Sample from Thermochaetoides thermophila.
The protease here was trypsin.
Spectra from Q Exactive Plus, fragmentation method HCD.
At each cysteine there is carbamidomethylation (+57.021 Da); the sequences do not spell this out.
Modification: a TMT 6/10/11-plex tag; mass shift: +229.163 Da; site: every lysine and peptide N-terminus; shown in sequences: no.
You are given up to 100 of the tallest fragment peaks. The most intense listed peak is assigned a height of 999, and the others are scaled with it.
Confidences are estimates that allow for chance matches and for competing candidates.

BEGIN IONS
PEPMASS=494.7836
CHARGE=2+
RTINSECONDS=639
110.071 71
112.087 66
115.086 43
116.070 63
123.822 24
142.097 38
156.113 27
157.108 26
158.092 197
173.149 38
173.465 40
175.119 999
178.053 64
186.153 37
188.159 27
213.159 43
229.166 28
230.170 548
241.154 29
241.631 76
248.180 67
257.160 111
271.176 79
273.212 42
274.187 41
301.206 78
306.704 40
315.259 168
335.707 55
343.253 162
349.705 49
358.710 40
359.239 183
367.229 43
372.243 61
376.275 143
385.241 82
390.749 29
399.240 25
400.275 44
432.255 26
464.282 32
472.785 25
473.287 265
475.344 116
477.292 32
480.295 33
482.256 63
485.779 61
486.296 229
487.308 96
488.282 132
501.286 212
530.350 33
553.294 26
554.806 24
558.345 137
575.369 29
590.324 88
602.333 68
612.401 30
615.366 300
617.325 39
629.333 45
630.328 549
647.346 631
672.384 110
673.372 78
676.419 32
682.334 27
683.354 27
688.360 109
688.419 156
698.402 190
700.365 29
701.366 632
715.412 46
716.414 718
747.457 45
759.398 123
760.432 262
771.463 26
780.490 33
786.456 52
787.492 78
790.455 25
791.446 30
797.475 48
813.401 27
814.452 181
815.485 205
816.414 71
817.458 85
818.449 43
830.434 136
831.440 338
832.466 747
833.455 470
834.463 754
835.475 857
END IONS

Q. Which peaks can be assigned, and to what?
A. 112.087 = R-NH3 immonium | 157.108 = y1-H2O | 158.092 = y1-NH3 | 175.119 = y1 | 230.170 = cleaved tag | 271.176 = y2-NH3 | 273.212 = a1 | 301.206 = b1 | 359.239 = y3 | 372.243 = b2 | 473.287 = a3 | 485.779 = precursor-H2O++ | 488.282 = y4 | 501.286 = b3 | 602.333 = a4 | 617.325 = y5 | 630.328 = b4 | 673.372 = a5 | 683.354 = b5-H2O | 688.360 = y6 | 701.366 = b5 | 786.456 = a6 | 814.452 = b6

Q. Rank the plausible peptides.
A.
  AAEEALR (confidence 0.99)
Another precursor seems to contribute: IGSAGTVR (2+, m/z 495.30): 274.187 = y2 | 400.275 = b2 | 432.255 = y4 | 487.308 = b3 | 558.345 = b4 | 590.324 = y6 | 615.366 = b5 | 647.346 = y7 | 716.414 = b6 | 815.485 = b7